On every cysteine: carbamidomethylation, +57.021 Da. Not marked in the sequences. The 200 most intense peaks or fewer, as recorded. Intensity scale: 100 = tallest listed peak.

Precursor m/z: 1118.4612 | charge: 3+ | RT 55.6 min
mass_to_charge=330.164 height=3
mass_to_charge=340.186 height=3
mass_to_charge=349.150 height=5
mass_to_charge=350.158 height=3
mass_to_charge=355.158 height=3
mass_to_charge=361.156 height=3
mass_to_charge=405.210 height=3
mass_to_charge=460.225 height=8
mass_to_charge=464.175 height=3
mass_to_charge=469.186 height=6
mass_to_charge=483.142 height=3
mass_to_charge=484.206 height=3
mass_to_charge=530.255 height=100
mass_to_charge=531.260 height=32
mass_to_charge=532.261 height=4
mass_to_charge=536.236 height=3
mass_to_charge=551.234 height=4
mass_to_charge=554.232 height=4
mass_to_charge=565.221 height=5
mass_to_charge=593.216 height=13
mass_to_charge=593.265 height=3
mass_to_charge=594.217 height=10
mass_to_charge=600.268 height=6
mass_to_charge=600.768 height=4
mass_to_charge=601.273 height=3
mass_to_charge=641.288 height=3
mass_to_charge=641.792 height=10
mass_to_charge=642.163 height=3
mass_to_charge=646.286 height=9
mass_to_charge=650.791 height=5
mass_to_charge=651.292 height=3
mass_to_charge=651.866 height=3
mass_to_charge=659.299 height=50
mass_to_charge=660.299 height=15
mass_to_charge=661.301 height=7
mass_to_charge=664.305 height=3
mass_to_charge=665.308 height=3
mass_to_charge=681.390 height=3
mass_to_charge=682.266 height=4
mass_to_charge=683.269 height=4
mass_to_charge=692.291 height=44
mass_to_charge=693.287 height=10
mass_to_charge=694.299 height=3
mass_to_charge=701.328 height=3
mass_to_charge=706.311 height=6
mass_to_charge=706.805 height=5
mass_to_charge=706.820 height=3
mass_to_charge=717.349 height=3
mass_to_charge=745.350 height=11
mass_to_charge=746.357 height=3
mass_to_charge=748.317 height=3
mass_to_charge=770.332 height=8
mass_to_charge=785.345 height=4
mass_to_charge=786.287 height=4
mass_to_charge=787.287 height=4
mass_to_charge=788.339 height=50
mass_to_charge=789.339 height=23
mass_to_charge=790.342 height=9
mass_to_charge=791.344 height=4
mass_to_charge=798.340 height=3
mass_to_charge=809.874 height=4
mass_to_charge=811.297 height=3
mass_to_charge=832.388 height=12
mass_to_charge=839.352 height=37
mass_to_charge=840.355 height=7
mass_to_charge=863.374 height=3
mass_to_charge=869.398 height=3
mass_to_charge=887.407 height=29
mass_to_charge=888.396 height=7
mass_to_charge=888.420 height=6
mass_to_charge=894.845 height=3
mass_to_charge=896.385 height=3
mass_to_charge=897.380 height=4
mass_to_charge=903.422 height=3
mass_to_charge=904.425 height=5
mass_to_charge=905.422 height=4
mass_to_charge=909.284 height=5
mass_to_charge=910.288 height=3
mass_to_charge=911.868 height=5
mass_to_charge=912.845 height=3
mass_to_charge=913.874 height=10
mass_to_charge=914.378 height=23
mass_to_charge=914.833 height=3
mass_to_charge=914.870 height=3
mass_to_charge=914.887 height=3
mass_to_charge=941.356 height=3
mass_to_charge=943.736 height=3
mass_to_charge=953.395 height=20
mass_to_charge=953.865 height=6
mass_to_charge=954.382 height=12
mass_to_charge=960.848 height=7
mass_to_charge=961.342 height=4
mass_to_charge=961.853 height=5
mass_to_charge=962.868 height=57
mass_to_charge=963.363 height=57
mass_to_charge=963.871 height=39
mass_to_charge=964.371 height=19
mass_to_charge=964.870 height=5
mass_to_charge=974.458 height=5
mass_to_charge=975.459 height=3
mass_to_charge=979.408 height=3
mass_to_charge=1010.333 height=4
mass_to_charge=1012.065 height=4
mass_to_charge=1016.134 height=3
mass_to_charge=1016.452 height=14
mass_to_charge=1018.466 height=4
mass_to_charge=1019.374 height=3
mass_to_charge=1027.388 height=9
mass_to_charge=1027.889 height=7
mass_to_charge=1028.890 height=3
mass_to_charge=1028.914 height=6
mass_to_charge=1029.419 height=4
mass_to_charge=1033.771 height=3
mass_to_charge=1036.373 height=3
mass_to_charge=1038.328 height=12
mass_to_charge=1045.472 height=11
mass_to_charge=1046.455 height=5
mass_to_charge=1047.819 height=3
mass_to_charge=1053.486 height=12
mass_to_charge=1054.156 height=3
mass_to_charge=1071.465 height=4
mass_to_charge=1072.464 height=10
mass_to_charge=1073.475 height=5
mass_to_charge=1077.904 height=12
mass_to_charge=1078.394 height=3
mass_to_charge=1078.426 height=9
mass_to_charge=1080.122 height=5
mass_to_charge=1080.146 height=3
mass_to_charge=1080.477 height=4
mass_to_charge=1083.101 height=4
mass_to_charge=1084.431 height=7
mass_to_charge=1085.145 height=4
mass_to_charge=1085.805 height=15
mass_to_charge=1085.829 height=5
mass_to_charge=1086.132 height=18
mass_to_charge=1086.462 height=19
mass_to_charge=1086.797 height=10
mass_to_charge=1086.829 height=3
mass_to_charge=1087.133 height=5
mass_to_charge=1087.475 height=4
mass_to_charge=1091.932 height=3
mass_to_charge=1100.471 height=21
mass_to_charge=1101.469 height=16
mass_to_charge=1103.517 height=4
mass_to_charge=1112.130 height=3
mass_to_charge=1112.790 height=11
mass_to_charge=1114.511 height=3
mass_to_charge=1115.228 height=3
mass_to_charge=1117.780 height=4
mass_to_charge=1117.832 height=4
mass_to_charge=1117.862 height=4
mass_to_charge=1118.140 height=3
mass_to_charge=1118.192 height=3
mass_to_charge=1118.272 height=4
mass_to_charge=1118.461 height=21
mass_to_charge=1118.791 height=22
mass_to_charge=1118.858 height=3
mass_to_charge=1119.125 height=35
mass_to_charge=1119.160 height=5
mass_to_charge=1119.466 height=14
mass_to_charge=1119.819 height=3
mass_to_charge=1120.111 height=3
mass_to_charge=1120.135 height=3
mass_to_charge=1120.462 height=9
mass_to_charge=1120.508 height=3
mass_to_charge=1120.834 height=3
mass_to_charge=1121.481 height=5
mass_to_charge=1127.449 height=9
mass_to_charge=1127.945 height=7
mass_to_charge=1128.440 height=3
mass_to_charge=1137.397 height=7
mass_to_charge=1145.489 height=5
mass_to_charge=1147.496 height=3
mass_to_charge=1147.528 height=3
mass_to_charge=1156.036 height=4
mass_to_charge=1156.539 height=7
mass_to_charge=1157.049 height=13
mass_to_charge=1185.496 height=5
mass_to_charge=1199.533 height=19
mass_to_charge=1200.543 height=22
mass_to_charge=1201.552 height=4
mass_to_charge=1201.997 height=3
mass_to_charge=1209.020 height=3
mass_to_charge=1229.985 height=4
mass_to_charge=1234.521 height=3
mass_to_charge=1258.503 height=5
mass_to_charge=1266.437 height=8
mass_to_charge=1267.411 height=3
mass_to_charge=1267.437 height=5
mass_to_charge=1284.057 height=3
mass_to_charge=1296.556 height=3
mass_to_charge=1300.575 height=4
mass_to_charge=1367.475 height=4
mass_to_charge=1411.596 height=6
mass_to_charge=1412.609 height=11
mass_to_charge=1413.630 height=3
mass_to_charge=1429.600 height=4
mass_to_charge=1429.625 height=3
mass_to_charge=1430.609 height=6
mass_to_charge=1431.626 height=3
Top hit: KVPVQEIDDDFFPS(+79.97)S(+79.97)GEEAEAASVGEGGGGGR
Confidence: 60%
Annotation: 460.225 [y6], 646.286 [y8], 745.350 [y9], 832.388 [y10], 903.422 [y11], 974.458 [y12], 1103.517 [y13], 960.848 [y20²⁺], 681.390 [b6], 717.349 [b12²⁺], 1156.539 [y14-H2O], 911.868 [y20-H3PO4²⁺], 1085.805 [p-H3PO4³⁺], 1112.790 [p-NH3³⁺], 1118.461 [p³⁺], 746.357 [y9+i], 961.342 [y20²⁺+i], 961.853 [y20²⁺+2i], 975.459 [y12+i], 1086.132 [p-H3PO4³⁺+i], 1086.462 [p-H3PO4³⁺+2i], 1086.797 [p-H3PO4³⁺+3i], 1118.791 [p³⁺+i], 1119.125 [p³⁺+2i], 1119.466 [p³⁺+3i]

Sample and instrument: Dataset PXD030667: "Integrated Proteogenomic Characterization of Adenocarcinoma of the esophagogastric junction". Sample: Homo sapiens. Protease for the digest: trypsin. The instrument used was autoflex.